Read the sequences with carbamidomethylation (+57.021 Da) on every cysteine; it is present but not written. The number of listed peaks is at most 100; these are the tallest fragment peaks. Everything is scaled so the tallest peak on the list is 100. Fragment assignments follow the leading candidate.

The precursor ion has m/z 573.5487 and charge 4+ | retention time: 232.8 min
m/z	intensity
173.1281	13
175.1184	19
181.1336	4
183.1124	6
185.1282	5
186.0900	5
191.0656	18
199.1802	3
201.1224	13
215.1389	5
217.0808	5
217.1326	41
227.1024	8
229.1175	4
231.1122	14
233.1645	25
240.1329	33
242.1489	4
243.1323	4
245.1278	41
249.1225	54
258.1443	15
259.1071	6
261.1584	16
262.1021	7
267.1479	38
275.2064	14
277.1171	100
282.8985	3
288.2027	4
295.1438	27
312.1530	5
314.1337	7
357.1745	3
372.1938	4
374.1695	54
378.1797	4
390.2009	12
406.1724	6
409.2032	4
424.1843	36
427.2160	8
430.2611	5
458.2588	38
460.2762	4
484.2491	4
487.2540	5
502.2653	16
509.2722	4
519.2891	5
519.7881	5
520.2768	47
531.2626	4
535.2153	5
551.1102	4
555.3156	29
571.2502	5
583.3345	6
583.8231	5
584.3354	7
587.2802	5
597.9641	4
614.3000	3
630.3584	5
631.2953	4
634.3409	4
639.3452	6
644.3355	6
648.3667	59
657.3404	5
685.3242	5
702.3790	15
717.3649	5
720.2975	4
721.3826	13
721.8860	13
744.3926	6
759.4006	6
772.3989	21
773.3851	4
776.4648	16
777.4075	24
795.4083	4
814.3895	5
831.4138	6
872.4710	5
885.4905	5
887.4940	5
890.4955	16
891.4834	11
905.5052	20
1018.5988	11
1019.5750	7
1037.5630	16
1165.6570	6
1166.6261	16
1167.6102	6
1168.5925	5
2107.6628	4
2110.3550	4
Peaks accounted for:
mz,ion
275.21,y2 +KK
648.37,y5 +PFE
776.46,y6 +K
905.51,y7 +E
1018.60,y8 +I
1165.66,y9 +F
583.33,y9(2+)
721.38,y11(2+) +FE
201.12,b2 +IS
427.22,b4 +EP
630.36,y5-H2O
887.49,y7-H2O
639.35,y10-NH3(2+)
183.11,b2-H2O
312.15,b3-H2O
409.20,b4-H2O
685.32,b6-H2O
173.13,a2
721.89,y11(2+) iso1
Hits:
#1 ISEPFEFFEFIEKPFEKK	confident, 99%
Modifications: none | Calculated mass: 2290.1562 Da | Error: +4.2 ppm | Cleavages seen: 9 of 17

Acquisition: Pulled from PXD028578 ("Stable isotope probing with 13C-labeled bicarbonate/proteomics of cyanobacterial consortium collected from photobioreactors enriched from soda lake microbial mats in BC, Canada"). Sample conditions: organism: cyanobacterial consortium (Candidatus Phormidium alkaliphilum with heterotrophic bacteria); material: cell pellet; treatment: 13C-bicarbonate (2% 13C); setting: stirred photobioreactor, 16:8 h light:dark. Enzyme: trypsin. Note that the data were acquired on Q Exactive with HCD fragmentation.